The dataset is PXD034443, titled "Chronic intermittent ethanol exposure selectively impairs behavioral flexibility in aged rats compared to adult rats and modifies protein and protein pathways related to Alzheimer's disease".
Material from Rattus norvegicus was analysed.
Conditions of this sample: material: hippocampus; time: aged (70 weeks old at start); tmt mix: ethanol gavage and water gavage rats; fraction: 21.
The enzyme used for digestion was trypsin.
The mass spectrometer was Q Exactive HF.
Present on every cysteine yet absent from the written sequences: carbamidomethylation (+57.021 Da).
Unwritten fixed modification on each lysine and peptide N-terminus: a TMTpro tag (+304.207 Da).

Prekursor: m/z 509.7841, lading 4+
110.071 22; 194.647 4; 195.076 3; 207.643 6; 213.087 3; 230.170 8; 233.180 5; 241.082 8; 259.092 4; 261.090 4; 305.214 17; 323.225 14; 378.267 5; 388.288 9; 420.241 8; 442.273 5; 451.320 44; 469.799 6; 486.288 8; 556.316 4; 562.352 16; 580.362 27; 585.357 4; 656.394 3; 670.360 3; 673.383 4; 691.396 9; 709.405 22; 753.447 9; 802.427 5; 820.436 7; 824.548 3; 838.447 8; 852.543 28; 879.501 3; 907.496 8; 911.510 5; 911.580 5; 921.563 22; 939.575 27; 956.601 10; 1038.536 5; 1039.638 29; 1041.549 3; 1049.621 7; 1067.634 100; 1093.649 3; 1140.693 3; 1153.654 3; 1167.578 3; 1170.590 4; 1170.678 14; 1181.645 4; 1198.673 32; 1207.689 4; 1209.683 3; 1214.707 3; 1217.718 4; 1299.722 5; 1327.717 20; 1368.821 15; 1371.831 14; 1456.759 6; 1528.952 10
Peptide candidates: {"DKSQMEEEK": 0.99}
Mods: only the fixed ones; Precursor mass error: -0.2 ppm; Backbone bonds with an ion: 8 of 8; Source protein: 1-phosphatidylinositol 4,5-bisphosphate phosphodiesterase beta-1 (Plcb1, P10687); Protein positions: 1087-1095; Protein's organism: Rattus norvegicus; Observed mass: 2035.107 Da
Fragment annotation:
110.071 22 = unknown; 194.647 4 = unknown; 195.076 3 = unknown; 207.643 6 = unknown; 213.087 3 = unknown; 230.170 8 = unknown; 233.180 5 = unknown; 241.082 8 = internal EE-H2O; 259.092 4 = internal EE; 261.090 4 = internal ME; 305.214 17 = tag ion; 323.225 14 = unknown; 378.267 5 = unknown; 388.288 9 = unknown; 420.241 8 = b1; 442.273 5 = unknown; 451.320 44 = y1; 469.799 6 = unknown; 486.288 8 = unknown; 556.316 4 = unknown; 562.352 16 = y2-H2O; 580.362 27 = y2; 585.357 4 = unknown; 656.394 3 = unknown; 670.360 3 = unknown; 673.383 4 = unknown; 691.396 9 = y3-H2O; 709.405 22 = y3; 753.447 9 = unknown; 802.427 5 = unknown; 820.436 7 = y4-H2O; 824.548 3 = a2; 838.447 8 = y4; 852.543 28 = b2; 879.501 3 = unknown; 907.496 8 = unknown; 911.510 5 = unknown; 911.580 5 = a3; 921.563 22 = b3-H2O; 939.575 27 = b3; 956.601 10 = unknown; 1038.536 5 = unknown; 1039.638 29 = a4; 1041.549 3 = unknown; 1049.621 7 = b4-H2O; 1067.634 100 = b4; 1093.649 3 = unknown; 1140.693 3 = unknown; 1153.654 3 = unknown; 1167.578 3 = unknown; 1170.590 4 = unknown; 1170.678 14 = a5; 1181.645 4 = b5-NH3; 1198.673 32 = b5; 1207.689 4 = unknown; 1209.683 3 = unknown; 1214.707 3 = unknown; 1217.718 4 = unknown; 1299.722 5 = a6; 1327.717 20 = b6; 1368.821 15 = unknown; 1371.831 14 = unknown; 1456.759 6 = b7; 1528.952 10 = unknown